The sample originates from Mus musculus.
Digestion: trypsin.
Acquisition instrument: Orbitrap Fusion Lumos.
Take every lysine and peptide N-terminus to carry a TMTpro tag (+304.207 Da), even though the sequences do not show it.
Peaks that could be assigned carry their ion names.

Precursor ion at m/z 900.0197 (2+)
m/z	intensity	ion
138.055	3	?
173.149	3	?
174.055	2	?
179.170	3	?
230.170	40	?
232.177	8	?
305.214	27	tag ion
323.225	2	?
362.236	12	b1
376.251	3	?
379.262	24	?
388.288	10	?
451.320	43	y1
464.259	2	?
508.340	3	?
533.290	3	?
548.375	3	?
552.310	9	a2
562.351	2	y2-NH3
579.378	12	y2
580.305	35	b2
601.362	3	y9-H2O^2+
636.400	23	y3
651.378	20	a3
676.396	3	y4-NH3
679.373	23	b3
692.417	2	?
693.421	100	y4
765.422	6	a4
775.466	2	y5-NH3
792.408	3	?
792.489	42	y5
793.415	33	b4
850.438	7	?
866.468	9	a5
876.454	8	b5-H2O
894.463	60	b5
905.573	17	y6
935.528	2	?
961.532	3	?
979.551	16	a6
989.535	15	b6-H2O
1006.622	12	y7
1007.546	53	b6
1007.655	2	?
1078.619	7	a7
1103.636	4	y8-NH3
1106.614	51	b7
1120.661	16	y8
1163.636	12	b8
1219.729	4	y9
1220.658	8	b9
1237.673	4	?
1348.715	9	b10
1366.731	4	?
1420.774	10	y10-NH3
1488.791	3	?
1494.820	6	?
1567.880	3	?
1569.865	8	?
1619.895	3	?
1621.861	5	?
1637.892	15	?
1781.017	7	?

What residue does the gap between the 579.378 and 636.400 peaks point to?
The observed gap, 57.022, agrees with the residue mass of glycine (G), 57.021.

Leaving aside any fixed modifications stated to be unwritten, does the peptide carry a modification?
Yes. Reportable: dioxidation on W2.

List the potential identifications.
GW(diox)VNTLVGGQK (fairly high, 90%)

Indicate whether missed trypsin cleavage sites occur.
Zero missed sites.

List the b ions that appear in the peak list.
b1, b2, b3, b4, b5, b6, b7, b8, b9 and b10.

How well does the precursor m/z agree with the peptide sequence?
Theoretical m/z = 900.0190, thus error = +0.8 ppm.

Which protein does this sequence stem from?
Insulin-degrading enzyme (Ide, Q9JHR7), residues 354 to 364.